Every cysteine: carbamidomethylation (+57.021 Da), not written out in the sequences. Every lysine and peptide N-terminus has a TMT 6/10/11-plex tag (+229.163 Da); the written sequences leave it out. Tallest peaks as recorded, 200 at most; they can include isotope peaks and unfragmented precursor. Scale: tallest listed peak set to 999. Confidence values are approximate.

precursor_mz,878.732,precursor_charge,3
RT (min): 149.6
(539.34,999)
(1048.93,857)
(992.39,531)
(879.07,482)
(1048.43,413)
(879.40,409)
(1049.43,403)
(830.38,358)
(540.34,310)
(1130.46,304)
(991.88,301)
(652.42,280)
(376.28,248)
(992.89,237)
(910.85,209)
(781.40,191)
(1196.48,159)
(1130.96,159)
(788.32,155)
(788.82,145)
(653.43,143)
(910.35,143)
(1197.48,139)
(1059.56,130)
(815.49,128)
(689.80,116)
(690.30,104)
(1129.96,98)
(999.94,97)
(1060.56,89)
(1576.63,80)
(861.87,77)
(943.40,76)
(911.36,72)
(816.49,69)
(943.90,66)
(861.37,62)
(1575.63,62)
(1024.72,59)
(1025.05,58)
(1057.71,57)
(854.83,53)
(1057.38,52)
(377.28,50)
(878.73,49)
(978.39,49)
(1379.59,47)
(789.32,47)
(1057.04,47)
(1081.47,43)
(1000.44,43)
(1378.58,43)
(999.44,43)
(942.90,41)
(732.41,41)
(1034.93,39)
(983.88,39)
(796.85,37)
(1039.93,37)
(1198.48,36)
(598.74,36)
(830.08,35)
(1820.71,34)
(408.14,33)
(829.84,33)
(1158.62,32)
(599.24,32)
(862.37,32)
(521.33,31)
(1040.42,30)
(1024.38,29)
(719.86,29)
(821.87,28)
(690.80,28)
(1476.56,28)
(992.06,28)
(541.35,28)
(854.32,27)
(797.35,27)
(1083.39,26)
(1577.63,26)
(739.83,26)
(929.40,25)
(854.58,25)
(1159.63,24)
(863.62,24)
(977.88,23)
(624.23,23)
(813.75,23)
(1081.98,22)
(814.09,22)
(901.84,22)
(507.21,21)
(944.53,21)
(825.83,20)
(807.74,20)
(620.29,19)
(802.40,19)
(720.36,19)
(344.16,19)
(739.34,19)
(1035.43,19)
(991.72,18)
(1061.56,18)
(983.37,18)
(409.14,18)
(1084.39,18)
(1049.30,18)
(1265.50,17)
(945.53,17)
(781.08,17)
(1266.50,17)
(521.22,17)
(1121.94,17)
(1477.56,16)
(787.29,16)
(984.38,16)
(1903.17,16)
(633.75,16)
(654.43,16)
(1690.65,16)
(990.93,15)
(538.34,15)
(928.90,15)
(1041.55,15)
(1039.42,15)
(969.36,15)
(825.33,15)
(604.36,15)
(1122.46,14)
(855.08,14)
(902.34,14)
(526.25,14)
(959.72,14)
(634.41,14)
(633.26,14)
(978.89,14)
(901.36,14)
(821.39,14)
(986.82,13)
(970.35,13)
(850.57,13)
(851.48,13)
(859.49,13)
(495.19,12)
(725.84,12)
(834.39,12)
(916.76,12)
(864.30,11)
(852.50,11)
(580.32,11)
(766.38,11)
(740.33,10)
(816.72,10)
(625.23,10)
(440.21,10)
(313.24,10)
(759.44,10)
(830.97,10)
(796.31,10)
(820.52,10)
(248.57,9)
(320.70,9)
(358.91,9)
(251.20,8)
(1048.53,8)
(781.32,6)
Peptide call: NNNS[Phospho]DDNIS[Phospho]IVDEYIYK
Chance of being right: 99%
Lower-ranked matches: none in contention
Elemental formula: C102[13C]8H172N24[15N]2O44P2; Theoretical neutral mass: 2633.1705 Da; Bonds covered: 10 of 16; Organism: Plasmodium falciparum; Observed mass: 2633.174 Da; Order taken from the database: N1-D5, D6-N7, S9-I10
Ions assigned: y1 at 376.28, y1 13C at 377.28, int. DEY at 408.14, int. DEY 13C at 409.14, int. YIY at 440.21, int. S[Phospho]IVD at 495.19, int. VDEY at 507.21, int. DEYI at 521.22, y2-H2O at 521.33, y2 at 539.34, y2 13C at 540.34, y2 13C2 at 541.35, y3-H2O at 634.41, y3 at 652.42, y3 13C at 653.43, y3 13C2 at 654.43, y9^2+ at 719.86, y9^2+ 13C at 720.36, y4 at 815.49, y4 13C at 816.49, b5 at 854.32, prec^3+ at 878.73, y5 at 944.53, y5 13C at 945.53, y6-H2O at 1041.55, y6 at 1059.56, y6 13C at 1060.56, y6 13C2 at 1061.56, b7 at 1083.39, b7 13C at 1084.39, y7 at 1158.62, y7 13C at 1159.63, b8 at 1196.48, b8 13C at 1197.48, b8 13C2 at 1198.48, b9-H3PO4 at 1265.50, b9-H3PO4 13C at 1266.50, b10-H3PO4 at 1378.58, b10-H3PO4 13C at 1379.59, b10 at 1476.56, b10 13C at 1477.56, b11 at 1575.63, b11 13C at 1576.63, b11 13C2 at 1577.63, b12 at 1690.65

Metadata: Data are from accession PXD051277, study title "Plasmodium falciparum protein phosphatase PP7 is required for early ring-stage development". The sample was sourced from Plasmodium falciparum 3D7. Recorded for this sample: strain: 3D7 DiCre PP7-HA:loxP; material: schizonts (saponin-lysed parasite pellet); medium: RPMI 1640 with Albumax II in human erythrocytes; extract: SMOAC phosphopeptide enrichment, basic reversed-phase fractionation; tmt channels: vehicle (DMSO) vs rapamycin-induced PP7 disruption, 5 each; fraction: fraction 4. Enzyme: trypsin. Acquired on Orbitrap Eclipse with CID.